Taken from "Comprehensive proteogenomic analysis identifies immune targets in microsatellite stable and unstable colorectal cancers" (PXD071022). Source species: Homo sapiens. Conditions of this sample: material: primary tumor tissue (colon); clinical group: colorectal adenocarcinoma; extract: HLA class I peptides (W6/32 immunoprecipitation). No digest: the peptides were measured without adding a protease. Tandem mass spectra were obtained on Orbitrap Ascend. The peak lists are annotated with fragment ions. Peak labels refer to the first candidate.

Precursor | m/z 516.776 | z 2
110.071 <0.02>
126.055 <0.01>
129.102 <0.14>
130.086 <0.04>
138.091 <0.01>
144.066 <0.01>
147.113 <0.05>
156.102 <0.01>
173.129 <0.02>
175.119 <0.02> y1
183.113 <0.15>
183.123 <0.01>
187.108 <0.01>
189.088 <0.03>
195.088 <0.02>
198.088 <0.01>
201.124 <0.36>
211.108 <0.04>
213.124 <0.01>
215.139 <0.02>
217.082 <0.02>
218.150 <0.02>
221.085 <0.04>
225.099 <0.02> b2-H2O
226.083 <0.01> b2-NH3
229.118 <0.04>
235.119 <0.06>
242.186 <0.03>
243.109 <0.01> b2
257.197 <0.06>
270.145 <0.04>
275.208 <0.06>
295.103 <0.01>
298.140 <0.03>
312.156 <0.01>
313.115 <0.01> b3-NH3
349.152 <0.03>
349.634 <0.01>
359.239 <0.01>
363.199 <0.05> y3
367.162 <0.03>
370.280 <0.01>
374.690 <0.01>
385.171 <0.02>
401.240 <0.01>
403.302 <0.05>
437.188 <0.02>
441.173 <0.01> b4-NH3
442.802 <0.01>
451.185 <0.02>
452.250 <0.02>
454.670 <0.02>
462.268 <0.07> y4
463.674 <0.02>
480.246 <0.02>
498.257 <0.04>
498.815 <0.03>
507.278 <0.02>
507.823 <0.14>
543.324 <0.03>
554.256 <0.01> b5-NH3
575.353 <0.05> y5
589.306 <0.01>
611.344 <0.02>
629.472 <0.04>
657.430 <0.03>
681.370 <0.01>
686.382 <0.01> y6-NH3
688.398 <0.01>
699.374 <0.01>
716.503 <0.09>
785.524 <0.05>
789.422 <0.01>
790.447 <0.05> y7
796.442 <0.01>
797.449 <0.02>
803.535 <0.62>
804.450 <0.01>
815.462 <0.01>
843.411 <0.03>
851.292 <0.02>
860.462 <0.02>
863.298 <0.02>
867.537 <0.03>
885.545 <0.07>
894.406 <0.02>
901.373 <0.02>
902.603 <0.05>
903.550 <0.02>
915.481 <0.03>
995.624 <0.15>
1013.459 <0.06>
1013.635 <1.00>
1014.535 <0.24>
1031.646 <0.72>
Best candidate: QNSQIVTSR
ID confidence: 90%
Mods: none; Monoisotopic mass: 1031.5360 Da; Share of listed intensity explained: 6%; Bonds covered: 5 of 8; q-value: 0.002; Measured neutral mass: 1031.537 Da
Another precursor seems to contribute: EVSSIIKKK, 2+, precursor 516.33. Ions: y1 147.113, b2 229.118, y2 275.208, y3 403.302, y5 629.472, y6 716.503, y7 803.535, b8 885.545, y8 902.603